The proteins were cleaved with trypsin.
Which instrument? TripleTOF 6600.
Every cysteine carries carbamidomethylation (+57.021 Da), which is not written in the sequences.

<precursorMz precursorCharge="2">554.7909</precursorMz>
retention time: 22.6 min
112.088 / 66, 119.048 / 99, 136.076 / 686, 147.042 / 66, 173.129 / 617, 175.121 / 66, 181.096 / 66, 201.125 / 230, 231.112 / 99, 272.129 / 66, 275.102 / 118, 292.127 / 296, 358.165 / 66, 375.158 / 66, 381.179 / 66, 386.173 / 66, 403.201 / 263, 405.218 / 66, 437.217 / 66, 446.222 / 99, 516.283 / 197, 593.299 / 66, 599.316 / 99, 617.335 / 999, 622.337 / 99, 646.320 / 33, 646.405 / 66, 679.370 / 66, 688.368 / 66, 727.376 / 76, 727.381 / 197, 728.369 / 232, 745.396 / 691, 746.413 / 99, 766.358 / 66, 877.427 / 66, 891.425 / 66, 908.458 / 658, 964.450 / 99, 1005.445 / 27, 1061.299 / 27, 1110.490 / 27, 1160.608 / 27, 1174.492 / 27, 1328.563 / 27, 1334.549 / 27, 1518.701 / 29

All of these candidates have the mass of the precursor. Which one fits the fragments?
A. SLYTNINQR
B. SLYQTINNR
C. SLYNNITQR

The answer is B, SLYQTINNR. b and y ions with a match: 4 for A, 8 for B and 4 for C.

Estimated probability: 0.99
Matched peaks: Imm-R-NH3 = 112.09 | Imm-Y = 136.08 | a2 = 173.13 | y1 = 175.12 | b2 = 201.13 | internal-YQ = 292.13 | y3-NH3 = 386.17 | y3 = 403.20 | y7-NH3^2 = 446.22 | y4 = 516.28 | b5 = 593.30 | y5-H2O = 599.32 | y5 = 617.34 | b6-H2O = 688.37 | y6-H2O = 727.38 | y6-NH3 = 728.37 | y6 = 745.40 | y7-NH3 = 891.43 | y7 = 908.46